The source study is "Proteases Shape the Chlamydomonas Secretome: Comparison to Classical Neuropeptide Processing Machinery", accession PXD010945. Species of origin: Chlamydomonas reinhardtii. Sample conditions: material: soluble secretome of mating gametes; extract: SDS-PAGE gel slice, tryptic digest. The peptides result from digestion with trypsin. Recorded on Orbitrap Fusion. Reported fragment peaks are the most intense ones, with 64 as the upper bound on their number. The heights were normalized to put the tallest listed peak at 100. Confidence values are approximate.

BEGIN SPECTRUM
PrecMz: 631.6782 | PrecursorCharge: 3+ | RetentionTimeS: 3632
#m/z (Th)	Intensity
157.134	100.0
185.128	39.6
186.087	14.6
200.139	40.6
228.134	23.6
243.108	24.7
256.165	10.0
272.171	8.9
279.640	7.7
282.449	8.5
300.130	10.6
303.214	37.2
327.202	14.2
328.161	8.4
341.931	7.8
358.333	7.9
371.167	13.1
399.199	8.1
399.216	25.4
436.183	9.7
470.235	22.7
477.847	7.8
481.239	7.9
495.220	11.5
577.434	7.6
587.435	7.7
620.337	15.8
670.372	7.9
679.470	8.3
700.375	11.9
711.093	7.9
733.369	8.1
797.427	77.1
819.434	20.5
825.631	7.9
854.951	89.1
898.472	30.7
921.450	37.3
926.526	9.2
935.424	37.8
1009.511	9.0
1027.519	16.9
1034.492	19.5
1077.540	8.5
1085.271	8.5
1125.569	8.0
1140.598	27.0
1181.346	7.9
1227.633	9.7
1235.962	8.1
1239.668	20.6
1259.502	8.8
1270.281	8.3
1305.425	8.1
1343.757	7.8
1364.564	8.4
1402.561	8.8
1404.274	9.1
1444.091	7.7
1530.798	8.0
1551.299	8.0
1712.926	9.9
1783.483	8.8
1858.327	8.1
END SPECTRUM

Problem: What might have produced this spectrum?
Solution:
1. AIAANNVVLETPPNADKR (99%)

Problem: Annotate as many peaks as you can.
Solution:
- 157.13: a2
- 185.13: b2
- 186.09: int(AN)
- 256.17: b3
- 300.13: int(ANN)
- 303.21: y2
- 327.20: b4
- 328.16: int(NNV)
- 371.17: int(AANN)
- 399.20: int(ANNV)
- 399.22: y7++
- 495.22: int(PPNAD)
- 620.34: y11++
- 700.38: y6
- 797.43: y7
- 819.43: y15++
- 854.95: y16++
- 898.47: y8
- 1009.51: y9-H2O
- 1027.52: y9
- 1140.60: y10
- 1239.67: y11